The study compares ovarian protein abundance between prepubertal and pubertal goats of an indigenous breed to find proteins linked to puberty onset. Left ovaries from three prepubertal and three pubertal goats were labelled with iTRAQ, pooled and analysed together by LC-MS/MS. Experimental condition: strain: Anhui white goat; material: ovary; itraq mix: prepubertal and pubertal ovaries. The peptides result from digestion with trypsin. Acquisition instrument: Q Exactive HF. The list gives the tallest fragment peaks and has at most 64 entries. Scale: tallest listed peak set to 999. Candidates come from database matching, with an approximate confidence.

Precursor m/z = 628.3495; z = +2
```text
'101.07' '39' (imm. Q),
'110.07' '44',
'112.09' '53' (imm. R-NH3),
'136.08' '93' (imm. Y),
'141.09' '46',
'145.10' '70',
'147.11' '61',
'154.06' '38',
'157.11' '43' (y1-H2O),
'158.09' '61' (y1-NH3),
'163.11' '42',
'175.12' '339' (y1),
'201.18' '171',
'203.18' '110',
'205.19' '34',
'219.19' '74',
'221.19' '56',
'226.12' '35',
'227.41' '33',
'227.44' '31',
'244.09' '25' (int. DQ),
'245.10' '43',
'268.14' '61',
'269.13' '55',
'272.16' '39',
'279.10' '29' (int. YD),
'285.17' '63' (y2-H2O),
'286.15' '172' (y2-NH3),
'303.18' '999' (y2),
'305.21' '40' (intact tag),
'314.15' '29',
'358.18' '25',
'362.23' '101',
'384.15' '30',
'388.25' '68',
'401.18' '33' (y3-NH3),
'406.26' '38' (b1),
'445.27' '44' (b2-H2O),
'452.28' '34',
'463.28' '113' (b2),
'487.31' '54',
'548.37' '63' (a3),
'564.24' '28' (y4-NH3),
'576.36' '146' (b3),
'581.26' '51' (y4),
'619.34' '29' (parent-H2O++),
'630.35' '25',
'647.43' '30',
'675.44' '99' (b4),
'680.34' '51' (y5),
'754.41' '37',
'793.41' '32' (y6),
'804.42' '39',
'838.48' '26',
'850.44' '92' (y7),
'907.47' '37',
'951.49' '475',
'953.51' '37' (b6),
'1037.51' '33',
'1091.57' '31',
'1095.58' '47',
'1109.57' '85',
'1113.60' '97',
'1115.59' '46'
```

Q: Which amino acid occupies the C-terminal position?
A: Arginine, symbol R.

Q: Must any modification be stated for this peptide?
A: Yes, the peptide is modified: an iTRAQ 8-plex tag on the N-terminus.

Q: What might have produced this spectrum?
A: [iTRAQ8plex]-TGLVYDQR, 99%

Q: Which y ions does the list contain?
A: y1, y2, y4, y5, y6 and y7.

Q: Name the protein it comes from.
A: Protein deacetylase HDAC6 (HDAC6, A0A452E289), residues 341 to 348 (other genes whose proteins hold it: 1).